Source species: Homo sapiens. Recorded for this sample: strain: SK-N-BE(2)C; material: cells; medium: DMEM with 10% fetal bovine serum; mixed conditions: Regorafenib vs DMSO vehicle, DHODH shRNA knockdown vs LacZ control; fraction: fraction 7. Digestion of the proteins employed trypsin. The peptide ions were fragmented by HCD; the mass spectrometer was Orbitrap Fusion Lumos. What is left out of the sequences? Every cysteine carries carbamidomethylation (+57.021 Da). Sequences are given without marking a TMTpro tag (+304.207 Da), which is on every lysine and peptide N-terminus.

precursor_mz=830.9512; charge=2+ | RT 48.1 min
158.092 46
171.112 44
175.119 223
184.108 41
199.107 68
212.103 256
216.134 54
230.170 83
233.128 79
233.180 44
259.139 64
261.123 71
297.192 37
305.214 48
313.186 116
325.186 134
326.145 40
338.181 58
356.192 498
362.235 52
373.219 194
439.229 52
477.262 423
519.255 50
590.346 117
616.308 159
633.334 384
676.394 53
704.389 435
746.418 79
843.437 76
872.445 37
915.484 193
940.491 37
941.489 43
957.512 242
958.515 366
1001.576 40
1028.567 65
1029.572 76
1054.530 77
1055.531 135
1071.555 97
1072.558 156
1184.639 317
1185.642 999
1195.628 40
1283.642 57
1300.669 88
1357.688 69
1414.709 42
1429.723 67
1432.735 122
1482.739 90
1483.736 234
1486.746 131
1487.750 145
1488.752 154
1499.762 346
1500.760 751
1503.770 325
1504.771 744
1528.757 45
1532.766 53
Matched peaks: 175.12 = y1, 373.22 = y3, 633.33 = y5, 746.42 = y6, 957.51 = y8, 1071.56 = y9, 1184.64 = y10, 362.24 = b1, 477.26 = b2, 590.35 = b3, 704.39 = b4, 915.48 = b6, 1028.57 = b7, 158.09 = y1-NH3, 259.14 = y2-NH3, 356.19 = y3-NH3, 519.26 = y4-NH3, 616.31 = y5-NH3, 843.44 = y7-NH3, 940.49 = y8-NH3, 1054.53 = y9-NH3, 676.39 = a4, 325.19 = INP internal, 326.15 = NPN internal, 439.23 = INPN internal, 305.21 = whole tag, 941.49 = y8-NH3 M+1, 1029.57 = b7 M+1
Putative peptide: GDINPNIPYPTR (confident, 99%)
Modified residues: only the fixed ones; Elemental formula: C68[13C]7H118N18[15N]2O22; Precursor mass error: -1.6 ppm; Share of listed intensity explained: 41%; Cleavages seen: 8 of 11; Source protein: Carnitine O-palmitoyltransferase 1, liver isoform (CPT1A, P50416); Residues: 506-517; Observed mass: 1659.888 Da; Stretches of unproven order: P5-N6, P8-Y9, P10-T11